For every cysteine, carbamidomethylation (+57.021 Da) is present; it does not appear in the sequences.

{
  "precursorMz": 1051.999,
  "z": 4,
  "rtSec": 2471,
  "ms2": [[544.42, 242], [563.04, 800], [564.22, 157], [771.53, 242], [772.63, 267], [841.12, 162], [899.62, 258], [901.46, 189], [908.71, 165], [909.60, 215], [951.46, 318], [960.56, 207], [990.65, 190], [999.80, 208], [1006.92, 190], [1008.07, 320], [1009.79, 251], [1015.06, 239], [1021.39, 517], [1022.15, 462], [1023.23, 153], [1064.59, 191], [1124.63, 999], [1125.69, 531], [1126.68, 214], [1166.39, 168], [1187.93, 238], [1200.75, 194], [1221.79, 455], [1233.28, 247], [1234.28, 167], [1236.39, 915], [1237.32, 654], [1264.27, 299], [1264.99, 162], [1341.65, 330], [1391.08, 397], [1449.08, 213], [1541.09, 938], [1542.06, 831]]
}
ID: RKDGEVEGEDAESSAQQQQQ[Deamidated]QAAPIVDGQPQQQVQSGPR
Confidence: 0.15
Other possibilities: RKDGEVEGEDAESSAQQQQQQ[Deamidated]AAPIVDGQPQQQVQSGPR - 0.15; RKDGEVEGEDAESSAQQQQ[Deamidated]QQAAPIVDGQPQQQVQSGPR - 0.15; RKDGEVEGEDAESSAQQQ[Deamidated]QQQAAPIVDGQPQQQVQSGPR - 0.15
Precursor neutral mass: 4203.967 Da
Marked peaks, assuming the first:
544.42: y5
563.04: y10++
771.53: y7
899.62: y8
1124.63: y10
1125.69: y10 isotope
1236.39: b23++
1264.27: b35+++
1341.65: b25++
1391.08: b26++
1449.08: b27++
1541.09: b29++

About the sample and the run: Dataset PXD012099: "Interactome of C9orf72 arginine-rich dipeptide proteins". Species sampled: Drosophila melanogaster. The sample: material: brain (adult neurons); genotype: elavGS-driven polyPR (90-100 repeats) with GSTAP tag; treatment: bait: polyPR; extract: tandem affinity purification (GSTAP). Proteolytic enzyme: trypsin. Fragmentation: CID; instrument: LTQ Orbitrap Velos. Fragment tolerance: 0.5 m/z.